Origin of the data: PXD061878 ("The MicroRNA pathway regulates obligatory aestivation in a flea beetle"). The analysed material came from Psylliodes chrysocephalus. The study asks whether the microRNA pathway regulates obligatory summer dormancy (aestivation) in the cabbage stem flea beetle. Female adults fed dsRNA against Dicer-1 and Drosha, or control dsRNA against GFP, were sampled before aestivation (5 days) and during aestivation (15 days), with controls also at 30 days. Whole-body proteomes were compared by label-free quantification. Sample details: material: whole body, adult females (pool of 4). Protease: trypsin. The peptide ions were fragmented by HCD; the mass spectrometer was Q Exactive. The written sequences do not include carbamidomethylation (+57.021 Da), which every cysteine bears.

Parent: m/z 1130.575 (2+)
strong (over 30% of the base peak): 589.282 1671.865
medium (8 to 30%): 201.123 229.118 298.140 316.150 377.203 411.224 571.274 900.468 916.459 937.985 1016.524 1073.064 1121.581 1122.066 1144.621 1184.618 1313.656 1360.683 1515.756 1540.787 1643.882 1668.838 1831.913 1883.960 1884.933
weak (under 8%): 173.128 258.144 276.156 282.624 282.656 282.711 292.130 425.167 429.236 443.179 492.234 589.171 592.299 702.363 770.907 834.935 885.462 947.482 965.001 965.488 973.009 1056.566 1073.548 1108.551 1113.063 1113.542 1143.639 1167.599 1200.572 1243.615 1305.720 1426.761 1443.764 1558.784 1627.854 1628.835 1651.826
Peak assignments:
  201.123 a2
  229.118 b2
  258.144 y2-H2O
  276.156 y2
  292.130 YQ internal
  298.140 b3-H2O
  316.150 b3
  377.203 y3
  411.224 b4-H2O
  429.236 b4
  443.179 PDTE internal
  492.234 y4
  571.274 y5-H2O
  589.282 y5
  592.299 b5
  702.363 y6
  770.907 y13++
  834.935 y14++
  900.468 y8
  916.459 y15++
  947.482 b8
  973.009 y16++
  1016.524 y17++
  1056.566 y9
  1073.064 y18++
  1121.581 parent-H2O++
  1122.066 parent-NH3++
  1167.599 y10-NH3
  1184.618 y10
  1313.656 y11
  1360.683 b11
  1426.761 y12
  1540.787 y13
  1558.784 b13
  1643.882 a14
  1651.826 y14-NH3
  1668.838 y14
  1671.865 b14
  1831.913 y15
  1883.960 b16
Match: DISIYQNLEQRPTIPDTEK
Probability: 0.99
Modified residues: none
Molecular formula: C98H158N26O35
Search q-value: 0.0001
Protein: PDZ and LIM domain protein Zasp (PSYICH_LOCUS8488, A0A9P0CZ39)
Taxon: Psylliodes chrysocephalus